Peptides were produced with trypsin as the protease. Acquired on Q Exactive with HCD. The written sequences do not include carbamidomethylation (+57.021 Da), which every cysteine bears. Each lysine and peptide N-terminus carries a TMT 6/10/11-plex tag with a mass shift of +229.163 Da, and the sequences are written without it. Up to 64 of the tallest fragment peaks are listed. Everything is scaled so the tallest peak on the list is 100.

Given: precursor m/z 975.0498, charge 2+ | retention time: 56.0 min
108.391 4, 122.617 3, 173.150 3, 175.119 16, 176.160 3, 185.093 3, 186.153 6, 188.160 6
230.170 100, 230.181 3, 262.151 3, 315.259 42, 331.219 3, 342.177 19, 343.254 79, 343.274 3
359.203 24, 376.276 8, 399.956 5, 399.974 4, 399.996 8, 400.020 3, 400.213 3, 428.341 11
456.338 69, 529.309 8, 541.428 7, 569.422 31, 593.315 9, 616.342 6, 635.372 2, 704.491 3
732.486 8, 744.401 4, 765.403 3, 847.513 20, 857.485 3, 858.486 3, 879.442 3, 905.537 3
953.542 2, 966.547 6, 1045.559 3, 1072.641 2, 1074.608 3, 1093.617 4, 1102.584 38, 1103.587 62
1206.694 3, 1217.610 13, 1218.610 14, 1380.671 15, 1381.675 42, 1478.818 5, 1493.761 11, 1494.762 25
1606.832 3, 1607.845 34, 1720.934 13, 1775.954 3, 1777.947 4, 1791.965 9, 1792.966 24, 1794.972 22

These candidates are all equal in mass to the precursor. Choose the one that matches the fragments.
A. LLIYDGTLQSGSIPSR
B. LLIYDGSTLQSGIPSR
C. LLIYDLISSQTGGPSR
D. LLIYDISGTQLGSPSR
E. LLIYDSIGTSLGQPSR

Pick B, LLIYDGSTLQSGIPSR. Matched b and y ion counts: 15 for A, 18 for B, 13 for C, 15 for D and 14 for E.

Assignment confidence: firm
Assigned peaks:
175.119 → y1
262.151 → y2
359.203 → y3
529.309 → y5
616.342 → y6
744.401 → y7
857.485 → y8
1045.559 → y10
1102.584 → y11
1217.610 → y12
1380.671 → y13
1493.761 → y14
1606.832 → y15
343.254 → b1
456.338 → b2
569.422 → b3
732.486 → b4
847.513 → b5
342.177 → y3-NH3
1074.608 → b8-H2O
315.259 → a1
428.341 → a2
541.428 → a3
704.491 → a4
185.093 → internal PS
230.170 → whole tag
1218.610 → y12 13C